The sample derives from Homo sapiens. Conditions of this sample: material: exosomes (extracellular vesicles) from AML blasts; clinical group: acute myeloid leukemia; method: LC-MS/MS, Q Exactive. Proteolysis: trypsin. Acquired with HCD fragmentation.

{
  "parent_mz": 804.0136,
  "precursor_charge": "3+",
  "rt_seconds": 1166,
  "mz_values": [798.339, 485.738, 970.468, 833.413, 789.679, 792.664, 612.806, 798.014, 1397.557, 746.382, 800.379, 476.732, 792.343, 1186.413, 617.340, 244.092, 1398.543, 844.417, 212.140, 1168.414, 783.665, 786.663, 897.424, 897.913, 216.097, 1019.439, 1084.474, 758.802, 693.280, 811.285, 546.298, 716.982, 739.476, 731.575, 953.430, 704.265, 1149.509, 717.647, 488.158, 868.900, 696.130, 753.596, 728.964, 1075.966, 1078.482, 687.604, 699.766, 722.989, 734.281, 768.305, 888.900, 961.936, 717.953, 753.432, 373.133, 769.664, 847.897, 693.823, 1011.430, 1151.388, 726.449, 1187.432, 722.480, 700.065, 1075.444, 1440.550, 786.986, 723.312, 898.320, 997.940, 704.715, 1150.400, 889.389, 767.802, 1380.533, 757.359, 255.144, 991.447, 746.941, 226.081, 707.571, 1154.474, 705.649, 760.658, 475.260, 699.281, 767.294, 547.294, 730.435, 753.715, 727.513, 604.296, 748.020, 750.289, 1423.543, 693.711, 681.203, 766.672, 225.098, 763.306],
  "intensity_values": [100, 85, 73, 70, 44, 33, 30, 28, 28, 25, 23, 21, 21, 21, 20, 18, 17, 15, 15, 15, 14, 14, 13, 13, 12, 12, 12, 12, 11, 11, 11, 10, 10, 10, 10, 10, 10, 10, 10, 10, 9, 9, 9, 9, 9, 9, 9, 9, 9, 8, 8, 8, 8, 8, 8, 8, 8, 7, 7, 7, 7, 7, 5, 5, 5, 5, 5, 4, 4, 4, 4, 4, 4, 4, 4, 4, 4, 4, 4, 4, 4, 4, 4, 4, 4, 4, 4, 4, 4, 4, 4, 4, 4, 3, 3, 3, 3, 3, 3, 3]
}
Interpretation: NEEDEGHSNSSPR(+0.98)HSEAATAQR, 0.98
Modified residues: citrullination on R13; Elemental formula: C93H144N34O42; Calculated monoisotopic mass: 2409.0177 Da; Matched intensity: 54%; Backbone bonds with an ion: 14 of 21; From protein: Heterogeneous nuclear ribonucleoprotein D0 (HNRNPD, Q14103); Location: 73-94; Order not fixed by the main ion series: N1-E2, N9-S11, P12-R13, T19-R22
Peak annotations: 798.339 prec-NH3³⁺ | 485.738 y9²⁺ | 970.468 y9 | 833.413 y8 | 612.806 y11²⁺ | 798.014 prec-H2O³⁺ | 746.382 y7 | 800.379 y15²⁺ | 476.732 y9-H2O²⁺ | 1186.413 b11 | 617.340 y6 | 244.092 b2 | 1168.414 b11-H2O | 897.424 y17²⁺ | 216.097 a2 | 1019.439 y19²⁺ | 811.285 b7 | 546.298 y5 | 953.430 y9-NH3 | 488.158 b4 | 868.900 y16²⁺ | 888.900 y17-NH3²⁺ | 961.936 y18²⁺ | 373.133 b3 | 1075.444 y20-NH3²⁺ | 1440.550 b13 | 898.320 b8 | 255.144 internal PR(+0.98) | 226.081 b2-H2O | 475.260 y4 | 604.296 y11-NH3²⁺ | 1423.543 b13-NH3 | 225.098 internal HS